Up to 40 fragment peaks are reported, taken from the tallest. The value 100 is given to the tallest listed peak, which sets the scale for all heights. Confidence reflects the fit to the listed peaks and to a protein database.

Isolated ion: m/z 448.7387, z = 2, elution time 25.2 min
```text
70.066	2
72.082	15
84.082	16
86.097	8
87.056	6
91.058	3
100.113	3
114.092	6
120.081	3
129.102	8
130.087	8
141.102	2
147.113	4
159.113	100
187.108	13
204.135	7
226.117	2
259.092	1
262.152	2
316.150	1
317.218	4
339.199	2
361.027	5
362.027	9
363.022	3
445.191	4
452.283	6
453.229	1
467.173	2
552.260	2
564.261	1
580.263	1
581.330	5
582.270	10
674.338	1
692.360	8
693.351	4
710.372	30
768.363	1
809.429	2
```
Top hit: SVEEILGK plus a sodium ion in place of a proton (+21.982 Da), site not determined (confidence 90%)
Measured neutral mass: 895.463 Da
Peak labels:
ion	m/z
imm(V)	72.082
imm(K-NH3)	84.082
imm(L/I)	86.097
y1-H2O+	129.102
y1-NH3+	130.087
y1+	147.113
a2+	159.113
b2+	187.108
y2+	204.135
b3+	316.150
y3+	317.218
b4+	467.173
b5+	580.263
y5+	581.330
y6-H2O+	692.360
b6+	693.351
y6+	710.372
y7+	809.429

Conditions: The digesting enzyme was trypsin. MS/MS fragmentation: HCD.